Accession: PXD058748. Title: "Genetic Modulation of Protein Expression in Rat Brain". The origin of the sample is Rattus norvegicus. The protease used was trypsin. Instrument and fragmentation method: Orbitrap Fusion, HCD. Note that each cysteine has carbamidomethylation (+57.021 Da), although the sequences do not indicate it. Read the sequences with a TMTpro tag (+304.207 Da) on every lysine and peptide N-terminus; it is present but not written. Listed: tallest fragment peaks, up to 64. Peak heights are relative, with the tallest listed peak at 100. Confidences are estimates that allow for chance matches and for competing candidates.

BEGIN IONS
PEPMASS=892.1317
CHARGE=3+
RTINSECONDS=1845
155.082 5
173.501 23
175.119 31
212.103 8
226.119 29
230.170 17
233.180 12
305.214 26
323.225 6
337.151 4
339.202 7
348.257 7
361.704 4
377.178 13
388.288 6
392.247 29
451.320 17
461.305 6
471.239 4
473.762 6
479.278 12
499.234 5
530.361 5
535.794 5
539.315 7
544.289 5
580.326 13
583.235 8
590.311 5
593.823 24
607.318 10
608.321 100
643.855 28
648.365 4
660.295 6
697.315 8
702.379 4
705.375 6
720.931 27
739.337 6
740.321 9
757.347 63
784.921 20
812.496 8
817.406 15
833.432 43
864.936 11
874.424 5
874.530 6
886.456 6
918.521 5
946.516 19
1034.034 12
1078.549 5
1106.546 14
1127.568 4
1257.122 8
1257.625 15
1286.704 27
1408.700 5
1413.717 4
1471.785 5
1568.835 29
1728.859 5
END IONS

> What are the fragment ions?
608.321 b3 | 757.347 y7 | 833.432 b5 | 175.119 y1 | 226.119 int(PQ) | 1568.835 y13 | 392.247 b1 | 643.855 y9(2+) | 1286.704 y9 | 305.214 intact tag | 784.921 y13(2+) | 946.516 b6 | 1106.546 b7 | 580.326 a3 | 377.178 y3 | 1034.034 y17(2+) | 479.278 b2 | 864.936 y14(2+) | 740.321 y7-NH3 | 812.496 int(PGGAPK) | 212.103 int(PGG) | 583.235 int(PPGESD) | 339.202 int(PQL) | 660.295 y6 | 739.337 y7-H2O | 705.375 b4 | 886.456 precursor-NH3(3+) | 1078.549 a7 | 155.082 int(PG) | 530.361 int(PK) | 499.234 int(PQLC) | 1728.859 y14 | 590.311 b3-H2O | 918.521 a6 | 1471.785 y12

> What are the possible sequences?
SSEPQLCPGGAPKPPGESDR [very strong]

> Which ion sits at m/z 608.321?
m/z 608.321 corresponds to b3, i.e. the first 3 residues (SSE), charge 1+.

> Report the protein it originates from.
SH2 domain containing 3C (Predicted) (Sh2d3c, A6JU82), residues 440 to 459.

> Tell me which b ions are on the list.
b1, b2, b3, b4, b5, b6 and b7.